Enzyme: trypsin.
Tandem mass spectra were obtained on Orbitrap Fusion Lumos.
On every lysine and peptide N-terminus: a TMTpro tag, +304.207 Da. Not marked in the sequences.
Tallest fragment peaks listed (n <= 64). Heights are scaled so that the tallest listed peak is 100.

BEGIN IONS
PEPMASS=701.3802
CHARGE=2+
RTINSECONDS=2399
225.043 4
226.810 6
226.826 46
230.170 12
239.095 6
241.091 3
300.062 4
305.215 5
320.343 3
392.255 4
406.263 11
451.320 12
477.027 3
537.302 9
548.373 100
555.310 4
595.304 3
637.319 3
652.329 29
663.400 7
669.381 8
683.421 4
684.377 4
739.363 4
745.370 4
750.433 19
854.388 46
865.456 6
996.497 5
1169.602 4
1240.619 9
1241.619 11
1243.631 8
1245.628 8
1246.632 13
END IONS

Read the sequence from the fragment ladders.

The precursor m/z of 701.3802 at charge 2+ translates to a neutral mass of 1400.746 Da.

y ions in order from the C-terminus, measured from water plus a proton (19.018):
y1 451.320: +432.302 = K(+304.21)
y2 548.373: +97.053 = P
y3 663.400: +115.027 = D
y4 750.433: +87.033 = S
y5 865.456: +115.023 = tentatively D
y6 996.497: +131.041 = M
MH+ - last y ion: 405.26 = T with the terminal +304.21

The b series goes from the N-terminus, and its starting value is a proton (1.007):
b1 406.263: +405.256 = T with the terminal +304.21
b2 537.302: +131.039 = M
b3 652.329: +115.027 = tentatively D
b4 739.363: +87.034 = S
b5 854.388: +115.025 = D
Subtract the last b ion from the whole peptide (MH+, less water): 529.35 = a gap, perhaps K(+304.21) + P

These steps get as far as TM<gap 115.027>SDPK, leaving the gaps open.

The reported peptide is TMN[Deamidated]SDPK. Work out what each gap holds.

- N[Deamidated]: calculated 115.027, observed 115.027
Peptide mass: 1400.747 Da (calculated).

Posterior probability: 0.99
Annotated peaks: 305.22 (cleaved tag), 406.26 (b1), 451.32 (y1), 537.30 (b2), 548.37 (y2), 652.33 (b3), 663.40 (y3), 739.36 (b4), 750.43 (y4), 854.39 (b5), 865.46 (y5), 996.50 (y6)